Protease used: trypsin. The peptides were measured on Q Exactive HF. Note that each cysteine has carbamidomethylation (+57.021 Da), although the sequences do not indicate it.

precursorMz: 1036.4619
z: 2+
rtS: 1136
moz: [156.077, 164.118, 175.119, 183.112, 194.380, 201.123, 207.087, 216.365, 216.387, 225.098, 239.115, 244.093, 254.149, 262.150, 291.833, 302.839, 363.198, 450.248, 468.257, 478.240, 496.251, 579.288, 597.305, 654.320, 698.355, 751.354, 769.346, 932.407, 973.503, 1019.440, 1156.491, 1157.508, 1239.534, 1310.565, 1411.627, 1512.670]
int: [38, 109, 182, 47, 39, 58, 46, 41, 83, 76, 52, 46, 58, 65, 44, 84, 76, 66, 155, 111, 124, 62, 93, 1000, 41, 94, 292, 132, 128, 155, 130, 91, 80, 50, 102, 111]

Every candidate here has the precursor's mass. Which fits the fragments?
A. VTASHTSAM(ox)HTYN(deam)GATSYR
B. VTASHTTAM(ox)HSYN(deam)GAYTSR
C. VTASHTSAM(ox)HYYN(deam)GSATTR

It's B: VTASHTTAM(ox)HSYN(deam)GAYTSR.

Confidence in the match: 0.98
Matched peaks: {"175.119": "y(1)", "262.150": "y(2)", "363.198": "y(3)", "654.320": "y(6)", "769.346": "y(7)", "932.407": "y(8)", "1019.440": "y(9)", "1156.491": "y(10)", "201.123": "b(2)", "496.251": "b(5)", "597.305": "b(6)", "698.355": "b(7)", "1239.534": "y(11)-CH4SO", "1411.627": "y(13)-CH4SO", "1512.670": "y(14)-CH4SO", "183.112": "b(2)-H2O", "254.149": "b(3)-H2O", "478.240": "b(5)-H2O", "579.288": "b(6)-H2O", "468.257": "a(5)", "207.087": "int SH-H2O", "225.098": "int SH", "239.115": "int HT", "244.093": "int N(deam)GA"}